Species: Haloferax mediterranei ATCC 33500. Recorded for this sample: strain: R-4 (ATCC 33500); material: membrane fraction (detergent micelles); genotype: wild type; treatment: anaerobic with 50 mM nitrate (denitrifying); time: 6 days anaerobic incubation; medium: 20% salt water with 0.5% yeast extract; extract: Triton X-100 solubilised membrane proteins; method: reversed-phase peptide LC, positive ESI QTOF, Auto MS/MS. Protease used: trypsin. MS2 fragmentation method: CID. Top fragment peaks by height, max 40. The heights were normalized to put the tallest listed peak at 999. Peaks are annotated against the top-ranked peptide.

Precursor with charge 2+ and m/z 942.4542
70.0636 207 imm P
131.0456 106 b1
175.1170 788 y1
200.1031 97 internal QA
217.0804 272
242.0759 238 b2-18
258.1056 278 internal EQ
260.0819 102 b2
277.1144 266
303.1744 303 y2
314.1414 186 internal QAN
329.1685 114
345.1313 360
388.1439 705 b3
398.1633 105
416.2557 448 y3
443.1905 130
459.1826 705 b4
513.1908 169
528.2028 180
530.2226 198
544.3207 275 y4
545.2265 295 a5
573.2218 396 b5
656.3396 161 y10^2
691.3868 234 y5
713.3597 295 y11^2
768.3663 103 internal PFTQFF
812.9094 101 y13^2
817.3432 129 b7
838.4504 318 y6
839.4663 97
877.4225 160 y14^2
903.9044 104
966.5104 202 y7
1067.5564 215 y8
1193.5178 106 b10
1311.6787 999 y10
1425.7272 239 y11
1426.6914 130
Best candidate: [+43.0058]-SEQANPFTQFFQLQR
Posterior probability: 0.90
Modified residues: carbamylation on the N-terminus | Error: -1.3 ppm | Matched intensity: 80% | Backbone bonds with an ion: 13 of 14 | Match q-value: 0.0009 | Source protein: PHA granule-associated protein PhaP (phaP, I3R9Z2) | Organism: Haloferax mediterranei | Neutral mass: 1882.894 Da